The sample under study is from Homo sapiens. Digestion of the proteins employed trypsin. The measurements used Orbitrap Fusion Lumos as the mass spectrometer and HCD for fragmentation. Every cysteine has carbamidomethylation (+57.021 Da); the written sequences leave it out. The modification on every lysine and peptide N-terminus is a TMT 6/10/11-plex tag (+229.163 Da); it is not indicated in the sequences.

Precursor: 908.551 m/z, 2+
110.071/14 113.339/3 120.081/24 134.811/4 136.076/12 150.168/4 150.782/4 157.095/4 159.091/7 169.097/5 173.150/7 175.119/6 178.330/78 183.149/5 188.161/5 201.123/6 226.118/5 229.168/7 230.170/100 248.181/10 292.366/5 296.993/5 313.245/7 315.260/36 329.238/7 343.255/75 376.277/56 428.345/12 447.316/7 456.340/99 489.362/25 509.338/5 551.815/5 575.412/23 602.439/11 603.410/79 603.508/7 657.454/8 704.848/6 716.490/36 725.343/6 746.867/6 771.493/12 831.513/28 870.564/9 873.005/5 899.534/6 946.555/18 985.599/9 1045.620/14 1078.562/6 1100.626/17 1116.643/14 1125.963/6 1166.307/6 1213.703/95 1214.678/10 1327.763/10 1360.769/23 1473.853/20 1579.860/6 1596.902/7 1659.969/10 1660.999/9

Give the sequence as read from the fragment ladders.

The neutral mass of the precursor (m/z 908.551, 2+) is 1815.087 Da.

y series, read from the C-terminus, beginning at water plus a proton (19.018):
y1 376.277: +357.259 = K(+229.16)
y2 489.362: +113.085 = L/I
y3 602.439: +113.077 = L/I
y4 716.490: +114.051 = N
y5 831.513: +115.023 = D
y6 946.555: +115.042 = D
y7 1045.620: +99.065 = V
y8 1116.643: +71.023 = A
y9 1213.703: +97.060 = P
y10 1360.769: +147.066 = F
y11 1473.853: +113.084 = L/I
MH+ minus the last y ion: 342.24 = L/I with the terminal +229.16

b-ion series, N-terminus onward, starting at 1.007 (a proton):
b1 343.255: +342.248 = L/I with the terminal +229.16
b2 456.340: +113.085 = L/I
b3 603.410: +147.070 = F
b5 771.493: +168.083 = possibly A + P
b6 870.564: +99.071 = V
b7 985.599: +115.035 = D
b8 1100.626: +115.027 = D
b9 1214.678: +114.052 = N
b10 1327.763: +113.085 = L/I
How far from the last b ion to MH+ minus water? 470.32 = a gap (residues unknown)

Peptide: LLFPAVDDNLLK | calculated mass: 1815.091 Da. The mass differences alone cannot distinguish L from I.

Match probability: 99%
Fragment annotation:
mz,ion
230.170,intact tag
456.340,b2
1213.703,y9
603.410,b3
343.255,b1
376.277,y1
315.260,a1
716.490,y4
831.513,y5
489.362,y2
120.081,immonium F
1360.769,y10
575.412,a3
1473.853,y11
946.555,y6
1100.626,b8
1045.620,y7
1116.643,y8
428.345,a2
771.493,b5
602.439,y3
1327.763,b10
1214.678,b9
985.599,b7
870.564,b6
899.534,parent-H2O++
169.097,int(PA)